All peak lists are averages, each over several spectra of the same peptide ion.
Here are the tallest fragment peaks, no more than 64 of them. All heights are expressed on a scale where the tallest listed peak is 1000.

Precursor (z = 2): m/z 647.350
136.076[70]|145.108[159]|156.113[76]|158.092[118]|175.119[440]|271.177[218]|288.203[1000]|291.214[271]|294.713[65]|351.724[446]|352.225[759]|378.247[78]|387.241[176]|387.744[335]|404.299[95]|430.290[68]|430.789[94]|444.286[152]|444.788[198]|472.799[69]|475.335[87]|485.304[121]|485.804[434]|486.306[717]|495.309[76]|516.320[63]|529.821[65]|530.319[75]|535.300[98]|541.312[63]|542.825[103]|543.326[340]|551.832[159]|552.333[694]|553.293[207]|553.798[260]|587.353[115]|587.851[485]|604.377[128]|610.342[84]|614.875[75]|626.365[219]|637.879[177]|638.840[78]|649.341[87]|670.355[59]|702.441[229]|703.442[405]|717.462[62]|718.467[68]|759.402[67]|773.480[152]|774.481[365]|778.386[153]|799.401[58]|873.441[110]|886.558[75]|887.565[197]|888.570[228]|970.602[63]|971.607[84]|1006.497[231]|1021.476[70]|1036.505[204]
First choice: [+144.1021]-IYNNEIDIR (secure, 99%)
Mods: an iTRAQ 4-plex tag on the N-terminus
Calculated monoisotopic mass: 1292.6847 Da
Share of listed intensity explained: 24%
Bonds covered: 7 of 8
Order not fixed by the main ion series: I6-D7
Explained peaks:
136.076[70] immonium Y|145.108[159] cleaved tag|156.113[76] ?|158.092[118] y1-NH3|175.119[440] y1|271.177[218] y2-NH3|288.203[1000] y2|291.214[271] ?|294.713[65] ?|351.724[446] ?|352.225[759] ?|378.247[78] ?|387.241[176] ?|387.744[335] ?|404.299[95] ?|430.290[68] ?|430.789[94] ?|444.286[152] ?|444.788[198] ?|472.799[69] ?|475.335[87] ?|485.304[121] ?|485.804[434] ?|486.306[717] ?|495.309[76] ?|516.320[63] ?|529.821[65] ?|530.319[75] ?|535.300[98] b3|541.312[63] ?|542.825[103] ?|543.326[340] ?|551.832[159] ?|552.333[694] ?|553.293[207] ?|553.798[260] ?|587.353[115] ?|587.851[485] ?|604.377[128] ?|610.342[84] ?|614.875[75] ?|626.365[219] ?|637.879[177] ?|638.840[78] precursor-NH3++|649.341[87] b4|670.355[59] ?|702.441[229] ?|703.442[405] ?|717.462[62] ?|718.467[68] ?|759.402[67] y6|773.480[152] ?|774.481[365] ?|778.386[153] b5|799.401[58] ?|873.441[110] y7|886.558[75] ?|887.565[197] ?|888.570[228] ?|970.602[63] ?|971.607[84] ?|1006.497[231] b7|1021.476[70] ?|1036.505[204] y8

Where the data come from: Sample from Plasmodium falciparum. These are HCD spectra.